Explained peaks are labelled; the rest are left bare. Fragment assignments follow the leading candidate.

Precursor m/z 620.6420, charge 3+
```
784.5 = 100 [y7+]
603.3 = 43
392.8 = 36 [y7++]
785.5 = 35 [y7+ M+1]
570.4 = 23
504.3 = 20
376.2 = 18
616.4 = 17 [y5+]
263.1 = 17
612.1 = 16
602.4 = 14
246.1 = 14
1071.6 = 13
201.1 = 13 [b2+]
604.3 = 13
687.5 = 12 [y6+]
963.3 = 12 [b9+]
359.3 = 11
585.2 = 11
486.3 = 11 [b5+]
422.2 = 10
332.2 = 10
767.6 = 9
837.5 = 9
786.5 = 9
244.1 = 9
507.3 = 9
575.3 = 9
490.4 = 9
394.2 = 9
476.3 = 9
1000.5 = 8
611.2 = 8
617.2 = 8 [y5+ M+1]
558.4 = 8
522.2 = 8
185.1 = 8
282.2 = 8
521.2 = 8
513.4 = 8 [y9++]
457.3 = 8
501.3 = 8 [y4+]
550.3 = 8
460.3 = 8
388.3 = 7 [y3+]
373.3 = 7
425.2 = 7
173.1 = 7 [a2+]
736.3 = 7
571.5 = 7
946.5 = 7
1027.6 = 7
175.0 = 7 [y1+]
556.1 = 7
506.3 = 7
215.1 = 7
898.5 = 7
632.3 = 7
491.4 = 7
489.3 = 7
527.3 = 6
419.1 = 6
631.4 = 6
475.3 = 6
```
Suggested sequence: AELGDFDSQIPADIVNR
Probability: 99%
Mods: none | Molecular formula: C80H126N22O29 | Calculated mass: 1858.9061 Da | Bond coverage: 10 of 16 | Precursor neutral mass: 1858.904 Da | Residues the ladder does not order: A1-E2, L3-D5, F6-S8, V15-N16

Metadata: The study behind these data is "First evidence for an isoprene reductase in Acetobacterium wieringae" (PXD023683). Sample details: organism: enrichment culture (Acetobacterium wieringae and Comamonas sp.); material: cells; medium: H2/bicarbonate minimal medium; treatment: no isoprene; time: 10 days. Peptides were produced with trypsin as the protease. The instrument in this experiment was Orbitrap Fusion Lumos; ions were fragmented by HCD. Fragments were measured at unit resolution, so match them within 0.5 m/z.